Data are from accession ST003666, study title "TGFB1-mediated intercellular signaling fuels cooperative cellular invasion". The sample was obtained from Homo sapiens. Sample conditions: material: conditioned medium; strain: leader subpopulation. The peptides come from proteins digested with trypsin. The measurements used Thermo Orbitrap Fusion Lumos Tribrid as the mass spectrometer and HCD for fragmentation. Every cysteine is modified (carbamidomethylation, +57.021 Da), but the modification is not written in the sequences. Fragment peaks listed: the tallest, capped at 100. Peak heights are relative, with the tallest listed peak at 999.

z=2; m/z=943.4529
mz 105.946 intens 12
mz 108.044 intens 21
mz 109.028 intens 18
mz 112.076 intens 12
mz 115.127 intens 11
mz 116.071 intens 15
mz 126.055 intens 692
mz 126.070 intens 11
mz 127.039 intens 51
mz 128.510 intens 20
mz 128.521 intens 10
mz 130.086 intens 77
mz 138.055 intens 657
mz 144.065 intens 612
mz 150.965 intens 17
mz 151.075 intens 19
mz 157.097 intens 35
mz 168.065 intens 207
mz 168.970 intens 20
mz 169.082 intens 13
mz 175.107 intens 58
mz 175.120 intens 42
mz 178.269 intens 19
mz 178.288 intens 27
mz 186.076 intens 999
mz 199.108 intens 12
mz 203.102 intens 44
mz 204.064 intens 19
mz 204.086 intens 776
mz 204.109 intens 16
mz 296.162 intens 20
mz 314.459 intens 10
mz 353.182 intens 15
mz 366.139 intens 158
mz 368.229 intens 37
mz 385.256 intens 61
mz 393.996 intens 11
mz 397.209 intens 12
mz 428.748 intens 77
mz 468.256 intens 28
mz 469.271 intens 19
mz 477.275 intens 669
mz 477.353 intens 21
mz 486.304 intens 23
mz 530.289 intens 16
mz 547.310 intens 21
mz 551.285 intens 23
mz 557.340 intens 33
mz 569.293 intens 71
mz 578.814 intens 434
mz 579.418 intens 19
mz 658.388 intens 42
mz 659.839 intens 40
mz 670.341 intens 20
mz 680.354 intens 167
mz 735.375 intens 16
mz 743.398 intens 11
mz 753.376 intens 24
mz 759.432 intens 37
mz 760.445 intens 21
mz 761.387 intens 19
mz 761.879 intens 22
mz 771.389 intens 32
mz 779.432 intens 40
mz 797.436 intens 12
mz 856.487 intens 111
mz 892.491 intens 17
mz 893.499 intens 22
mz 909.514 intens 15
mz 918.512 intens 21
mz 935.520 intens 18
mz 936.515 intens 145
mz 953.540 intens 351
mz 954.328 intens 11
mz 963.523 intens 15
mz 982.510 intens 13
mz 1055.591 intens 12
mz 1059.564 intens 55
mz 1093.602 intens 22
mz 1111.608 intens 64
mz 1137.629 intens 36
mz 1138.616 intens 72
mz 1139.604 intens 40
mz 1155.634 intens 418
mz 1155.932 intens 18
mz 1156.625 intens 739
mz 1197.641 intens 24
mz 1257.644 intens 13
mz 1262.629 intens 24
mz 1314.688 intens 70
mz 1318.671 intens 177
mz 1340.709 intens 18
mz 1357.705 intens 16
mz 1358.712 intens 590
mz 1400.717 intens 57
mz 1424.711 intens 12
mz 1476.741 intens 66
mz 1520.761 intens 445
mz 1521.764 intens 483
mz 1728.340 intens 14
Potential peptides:
1) TTPPTTATPIR with O-linked sugar of composition HexNAc2Hex2 (+730.264 Da); the site is not settled (good, 90%)
Measured neutral mass: 1884.891 Da
Explained peaks: 138.055 -> HexNAc fragment | 144.065 -> HexNAc fragment | 168.065 -> HexNAc-2H2O | 175.107 -> a2 | 175.120 -> y1 | 186.076 -> HexNAc-H2O | 199.108 -> int. TP | 203.102 -> b2 | 204.086 -> HexNAc | 296.162 -> int. TPP | 366.139 -> HexHexNAc | 368.229 -> y3-NH3 | 385.256 -> y3 | 397.209 -> b4 | 428.748 -> y8^2+ | 477.275 -> y9^2+ | 486.304 -> y4 | 557.340 -> y5 | 569.293 -> int. PPTTAT | 658.388 -> y6 | 670.341 -> b7 | 743.398 -> a8 | 753.376 -> b8-H2O | 759.432 -> y7 | 771.389 -> b8 | 856.487 -> y8 | 936.515 -> y9-NH3 | 953.540 -> y9 | 963.523 -> b10-H2O | 1155.634 -> Y0 | 1358.712 -> Y1